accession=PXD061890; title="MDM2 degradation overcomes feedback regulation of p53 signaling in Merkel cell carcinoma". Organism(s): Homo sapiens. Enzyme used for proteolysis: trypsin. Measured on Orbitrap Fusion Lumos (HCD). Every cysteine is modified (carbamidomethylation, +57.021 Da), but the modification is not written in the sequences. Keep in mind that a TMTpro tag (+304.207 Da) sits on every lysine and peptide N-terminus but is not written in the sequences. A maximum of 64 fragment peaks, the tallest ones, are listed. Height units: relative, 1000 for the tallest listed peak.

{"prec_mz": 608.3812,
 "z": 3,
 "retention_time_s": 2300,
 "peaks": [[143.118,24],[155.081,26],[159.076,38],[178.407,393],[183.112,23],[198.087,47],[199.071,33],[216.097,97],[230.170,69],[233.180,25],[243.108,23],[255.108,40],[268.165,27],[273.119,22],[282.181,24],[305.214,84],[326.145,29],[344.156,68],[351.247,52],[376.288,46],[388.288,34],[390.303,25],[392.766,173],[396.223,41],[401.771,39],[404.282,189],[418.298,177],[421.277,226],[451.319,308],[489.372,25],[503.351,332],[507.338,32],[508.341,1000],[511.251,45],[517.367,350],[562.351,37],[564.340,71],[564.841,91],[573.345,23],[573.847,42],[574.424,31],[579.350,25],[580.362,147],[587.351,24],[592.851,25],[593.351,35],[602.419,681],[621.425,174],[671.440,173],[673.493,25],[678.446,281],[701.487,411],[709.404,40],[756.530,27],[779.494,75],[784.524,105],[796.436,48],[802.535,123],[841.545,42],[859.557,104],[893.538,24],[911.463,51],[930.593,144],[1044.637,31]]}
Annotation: y1 +K 451.319, y2 +G 508.341, y3 +I 621.425, y4 +G 678.446, y5 +T 779.494, y6 +N 893.538, b1 +V 404.282, b2 +V 503.351, b3 +V 602.419, b4 +V 701.487, b5 +T 802.535, b6 +G 859.557, b7 +A 930.593, b8 +N 1044.637, b5-18 784.524, b6-18 841.545, a1 376.288, a3 574.424, a4 673.493, int TG 159.076, int NT-18 198.087, int NT 216.097, int GAN 243.108, int NTG-18 255.108, int NTG 273.119, int TGAN 344.156, tag ion 305.214
Candidates, best first:
  VVVVTGANTGIGK | 0.99
Calculated monoisotopic mass: 1822.1173 Da; Precursor mass error: +2.4 ppm; Intensity explained: 62%; Backbone bonds with an ion: 12 of 12; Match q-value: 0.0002; Protein match: Retinol dehydrogenase 11 (RDH11, Q8TC12); Residues: 43-55; Species: Homo sapiens
Likely also present: LVPGLQDSEEK (3+, m/z 608.35): b2 517.367, y2 580.362, b4 671.440, y3 709.404, y4 796.436, y5 911.463